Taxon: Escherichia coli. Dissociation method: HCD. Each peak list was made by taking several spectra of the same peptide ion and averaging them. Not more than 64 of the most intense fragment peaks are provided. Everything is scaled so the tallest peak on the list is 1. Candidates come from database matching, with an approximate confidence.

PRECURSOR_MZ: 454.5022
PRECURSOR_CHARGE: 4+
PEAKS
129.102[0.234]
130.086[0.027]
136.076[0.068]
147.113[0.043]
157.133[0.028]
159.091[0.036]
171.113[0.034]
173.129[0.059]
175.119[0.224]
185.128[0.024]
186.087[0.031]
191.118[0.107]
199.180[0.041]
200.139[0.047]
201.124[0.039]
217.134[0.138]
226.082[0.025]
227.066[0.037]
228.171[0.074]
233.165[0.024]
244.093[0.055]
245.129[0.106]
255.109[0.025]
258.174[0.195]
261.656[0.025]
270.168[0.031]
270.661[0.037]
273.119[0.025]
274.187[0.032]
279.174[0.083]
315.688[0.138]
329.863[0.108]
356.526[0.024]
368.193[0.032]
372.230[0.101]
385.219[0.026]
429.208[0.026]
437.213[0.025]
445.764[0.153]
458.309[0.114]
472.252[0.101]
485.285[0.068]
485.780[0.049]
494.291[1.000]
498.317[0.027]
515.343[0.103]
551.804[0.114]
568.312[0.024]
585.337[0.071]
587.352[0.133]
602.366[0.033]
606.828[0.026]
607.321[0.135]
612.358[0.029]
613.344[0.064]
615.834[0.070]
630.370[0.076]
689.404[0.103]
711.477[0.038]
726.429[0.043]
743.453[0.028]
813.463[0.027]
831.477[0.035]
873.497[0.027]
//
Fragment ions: y1 +R (175.12), y4 +ALR (515.34), y4++ (258.17), y5 +N(+0.98) (630.37), y5++ (315.69), y6 +L (743.45), y6++ (372.23), y7++ +F (445.76), y8++ +P (494.29), y8+++ (329.86), y9++ +D (551.80), y10++ +Q (615.83), b2 +AK (200.14), b4 +GQ (385.22), b5 +S (472.25), b6 +L (585.34), y4-NH3 (498.32), y5-NH3 (613.34), y6-NH3 (726.43), y7-NH3 (873.50), y8-NH3++ (485.78), y10-H2O++ (606.83), y10-NH3++ (607.32), b6-NH3 (568.31), AL-CO internal (157.13), SL-CO internal (173.13), AL internal (185.13), GQ internal (186.09), SL internal (201.12), PF-CO internal (217.13), QD internal (244.09), PF internal (245.13), GQS-H2O internal (255.11), GQS internal (273.12)
Top candidate: AKGQSLQDPFLN(+0.98)ALRR
Posterior probability: 0.99
Mods: deamidation on N12
Monoisotopic mass: 1813.9799 Da
Share of listed intensity explained: 68%
Bond coverage: 11 of 15
Protein: RNA-binding protein Hfq (hfq, P0A6X3)
Residues whose order the peaks leave open: A1-K2, G3-Q4, A13-R15